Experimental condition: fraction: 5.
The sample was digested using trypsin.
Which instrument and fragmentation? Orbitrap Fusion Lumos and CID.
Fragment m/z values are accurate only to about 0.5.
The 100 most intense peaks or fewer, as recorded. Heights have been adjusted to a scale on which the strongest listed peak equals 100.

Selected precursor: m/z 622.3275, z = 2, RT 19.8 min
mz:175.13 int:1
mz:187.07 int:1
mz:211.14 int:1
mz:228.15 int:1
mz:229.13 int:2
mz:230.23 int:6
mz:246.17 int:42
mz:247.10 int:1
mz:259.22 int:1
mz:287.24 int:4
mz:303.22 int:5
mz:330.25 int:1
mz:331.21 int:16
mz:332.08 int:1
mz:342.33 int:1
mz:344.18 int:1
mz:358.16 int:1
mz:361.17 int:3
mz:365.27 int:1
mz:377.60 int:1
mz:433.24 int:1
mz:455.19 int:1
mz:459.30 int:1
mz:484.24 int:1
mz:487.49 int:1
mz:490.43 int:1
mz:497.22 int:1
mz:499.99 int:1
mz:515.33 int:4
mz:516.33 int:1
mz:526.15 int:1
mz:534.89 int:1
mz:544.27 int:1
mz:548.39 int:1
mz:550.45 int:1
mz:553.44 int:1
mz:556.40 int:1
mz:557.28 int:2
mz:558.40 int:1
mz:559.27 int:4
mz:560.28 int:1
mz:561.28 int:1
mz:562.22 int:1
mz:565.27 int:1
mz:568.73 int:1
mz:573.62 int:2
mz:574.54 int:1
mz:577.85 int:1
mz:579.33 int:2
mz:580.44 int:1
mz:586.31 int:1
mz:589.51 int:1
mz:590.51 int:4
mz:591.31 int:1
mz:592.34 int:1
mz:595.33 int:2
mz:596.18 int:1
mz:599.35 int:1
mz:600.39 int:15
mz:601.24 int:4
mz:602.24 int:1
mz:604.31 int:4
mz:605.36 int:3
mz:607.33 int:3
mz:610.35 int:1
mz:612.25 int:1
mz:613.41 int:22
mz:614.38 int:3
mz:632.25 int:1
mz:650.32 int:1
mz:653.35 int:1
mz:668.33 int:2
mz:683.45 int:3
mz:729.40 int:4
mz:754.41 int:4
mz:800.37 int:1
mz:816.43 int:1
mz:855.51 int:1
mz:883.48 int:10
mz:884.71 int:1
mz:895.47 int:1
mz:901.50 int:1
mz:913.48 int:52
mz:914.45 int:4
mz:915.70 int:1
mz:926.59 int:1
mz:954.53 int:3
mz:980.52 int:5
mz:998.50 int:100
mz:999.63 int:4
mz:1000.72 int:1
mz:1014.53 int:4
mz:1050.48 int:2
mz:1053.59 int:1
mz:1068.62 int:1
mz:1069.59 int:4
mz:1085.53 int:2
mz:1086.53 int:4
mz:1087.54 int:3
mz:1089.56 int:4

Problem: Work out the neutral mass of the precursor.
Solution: Neutral mass: 1242.640 Da; formula: (m/z − 1.00728) × 2.

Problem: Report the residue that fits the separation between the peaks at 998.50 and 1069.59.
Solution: It works out to 71.09, which fits alanine (A) (residue mass 71.04).

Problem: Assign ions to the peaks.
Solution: 229.13 [y2-NH3] | 246.17 [y2] | 303.22 [a1] | 331.21 [b1] | 361.17 [y3] | 515.33 [b3] | 516.33 [b3 M+1] | 613.41 [p-H2O 2+] | 683.45 [b5] | 729.40 [y7] | 754.41 [b6] | 883.48 [b7] | 913.48 [y9] | 914.45 [y9 M+1] | 980.52 [b8-H2O] | 998.50 [b8] | 999.63 [b8 M+1] | 1069.59 [b9]

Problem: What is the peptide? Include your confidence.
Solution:
1) (tmt)-TPSPAAEDAR (secure)

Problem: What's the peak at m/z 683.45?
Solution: You are looking at b5 at m/z 683.45, which corresponds to the first 5 residues (TPSPA), charge 1+.